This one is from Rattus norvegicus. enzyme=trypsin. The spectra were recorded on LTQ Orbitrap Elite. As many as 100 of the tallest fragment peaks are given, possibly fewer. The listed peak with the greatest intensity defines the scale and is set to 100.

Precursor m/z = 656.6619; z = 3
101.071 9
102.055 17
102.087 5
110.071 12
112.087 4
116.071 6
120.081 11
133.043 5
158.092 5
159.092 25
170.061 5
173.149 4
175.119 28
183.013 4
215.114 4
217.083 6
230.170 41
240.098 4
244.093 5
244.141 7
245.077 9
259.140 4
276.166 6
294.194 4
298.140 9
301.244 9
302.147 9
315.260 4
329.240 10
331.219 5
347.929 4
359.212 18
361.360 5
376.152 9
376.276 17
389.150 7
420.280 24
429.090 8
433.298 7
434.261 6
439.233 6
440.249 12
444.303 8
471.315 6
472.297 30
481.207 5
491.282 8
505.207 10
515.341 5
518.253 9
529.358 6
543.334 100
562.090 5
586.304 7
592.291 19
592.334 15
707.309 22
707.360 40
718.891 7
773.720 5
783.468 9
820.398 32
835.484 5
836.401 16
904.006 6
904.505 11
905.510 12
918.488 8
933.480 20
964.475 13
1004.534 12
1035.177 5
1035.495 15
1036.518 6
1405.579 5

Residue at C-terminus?
R = arginine.

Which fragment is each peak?
mz,ion
101.07,immonium Q
102.06,immonium E
112.09,immonium R-17
120.08,immonium F
133.04,immonium C(cam)
158.09,y1-17
175.12,y1
230.17,intact tag
244.14,y2-18
302.15,y3-17
389.15,int(IDC[+57.0215])
434.26,b2
491.28,b3
592.29,y5
592.33,b4
707.31,y6
707.36,b5
820.40,y7
836.40,b6
933.48,y8
964.48,b7
1004.53,y9
1035.50,b8

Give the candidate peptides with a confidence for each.
[+229.1629]-GFGTDEQAIIDC[+57.0215]LGSR, 99%

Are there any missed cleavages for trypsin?
No missed cleavages.

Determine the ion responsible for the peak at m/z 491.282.
For m/z 491.282, the assignment is b3: the first 3 residues (GFG), charge 1+.